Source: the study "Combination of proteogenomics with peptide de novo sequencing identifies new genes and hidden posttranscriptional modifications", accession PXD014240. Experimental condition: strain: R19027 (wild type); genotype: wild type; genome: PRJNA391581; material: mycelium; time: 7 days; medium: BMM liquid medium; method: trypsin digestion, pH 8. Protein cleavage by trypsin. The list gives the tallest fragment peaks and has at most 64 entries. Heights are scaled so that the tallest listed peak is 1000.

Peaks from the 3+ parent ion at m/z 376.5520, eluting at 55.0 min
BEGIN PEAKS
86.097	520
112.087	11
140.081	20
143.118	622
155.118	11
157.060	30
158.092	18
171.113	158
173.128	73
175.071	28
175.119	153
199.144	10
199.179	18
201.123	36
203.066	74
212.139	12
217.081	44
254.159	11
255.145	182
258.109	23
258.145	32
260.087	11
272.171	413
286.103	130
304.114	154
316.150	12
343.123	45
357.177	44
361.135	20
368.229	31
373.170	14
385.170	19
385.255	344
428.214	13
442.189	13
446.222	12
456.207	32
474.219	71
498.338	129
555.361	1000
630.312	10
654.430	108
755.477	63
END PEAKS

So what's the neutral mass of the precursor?
1126.634 Da [(m/z − 1.00728) × 3].

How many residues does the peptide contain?
Residues: 11.

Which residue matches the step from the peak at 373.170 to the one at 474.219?
The step is 101.049; threonine (T) has residue mass 101.048 and matches it.

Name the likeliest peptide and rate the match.
GISDTVGLLPR (secure)

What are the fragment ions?
- 86.10: L/I immonium
- 112.09: R-NH3 immonium
- 143.12: a2
- 158.09: y1-NH3
- 171.11: b2
- 173.13: internal IS-CO
- 175.07: internal SD-CO
- 175.12: y1
- 201.12: internal IS
- 203.07: internal SD
- 217.08: internal DT
- 254.16: y2-H2O
- 255.15: y2-NH3
- 258.15: b3
- 272.17: y2
- 286.10: internal SDT-H2O
- 304.11: internal SDT
- 316.15: internal ISD
- 368.23: y3-NH3
- 373.17: b4
- 385.26: y3
- 446.22: a5
- 456.21: b5-H2O
- 474.22: b5
- 498.34: y4
- 555.36: y5
- 630.31: b7
- 654.43: y6
- 755.48: y7